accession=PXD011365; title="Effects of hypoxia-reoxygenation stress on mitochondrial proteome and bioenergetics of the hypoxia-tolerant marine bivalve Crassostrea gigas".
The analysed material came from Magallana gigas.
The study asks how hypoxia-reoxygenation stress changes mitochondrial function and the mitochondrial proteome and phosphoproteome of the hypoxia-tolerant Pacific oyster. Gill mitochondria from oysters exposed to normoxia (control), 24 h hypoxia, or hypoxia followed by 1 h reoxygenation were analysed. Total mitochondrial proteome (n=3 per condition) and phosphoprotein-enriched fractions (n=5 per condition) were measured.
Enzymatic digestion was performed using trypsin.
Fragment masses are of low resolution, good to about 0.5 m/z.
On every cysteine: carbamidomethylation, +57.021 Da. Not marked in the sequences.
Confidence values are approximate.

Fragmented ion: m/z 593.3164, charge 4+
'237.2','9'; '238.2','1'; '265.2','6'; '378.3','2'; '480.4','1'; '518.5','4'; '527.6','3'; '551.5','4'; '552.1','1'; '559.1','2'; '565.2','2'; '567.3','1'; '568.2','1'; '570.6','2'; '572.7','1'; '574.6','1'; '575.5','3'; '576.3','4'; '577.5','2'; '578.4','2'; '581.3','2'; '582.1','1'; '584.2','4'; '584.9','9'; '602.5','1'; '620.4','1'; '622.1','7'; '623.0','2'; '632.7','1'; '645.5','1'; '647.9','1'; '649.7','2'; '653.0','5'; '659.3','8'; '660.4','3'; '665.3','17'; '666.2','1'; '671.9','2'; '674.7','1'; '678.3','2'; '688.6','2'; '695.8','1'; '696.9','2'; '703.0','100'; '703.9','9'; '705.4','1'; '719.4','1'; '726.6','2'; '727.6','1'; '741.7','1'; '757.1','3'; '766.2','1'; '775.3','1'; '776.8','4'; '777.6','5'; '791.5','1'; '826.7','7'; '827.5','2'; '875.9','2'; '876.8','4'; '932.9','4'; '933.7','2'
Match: TYIELVVTFTNHLGEHVIER
Confidence in the match: 0.99
Formula: C108H168N28O32; Calculated monoisotopic mass: 2369.2379 Da; Precursor error: -0.6 ppm; Intensity explained: 59%; Bonds covered: 7 of 19; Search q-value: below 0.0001; Measured neutral mass: 2369.236 Da; Order taken from the database: T1-Y2, L5-V6, T10-R20
Peaks accounted for: 237.2 -> a2+, 265.2 -> b2+, 551.5 -> y14+++, 575.5 -> b10-H2O++, 622.1 -> y16+++, 653.0 -> y11++, 665.3 -> y17+++, 703.0 -> y18+++, 726.6 -> y12++, 776.8 -> y13++, 826.7 -> y14++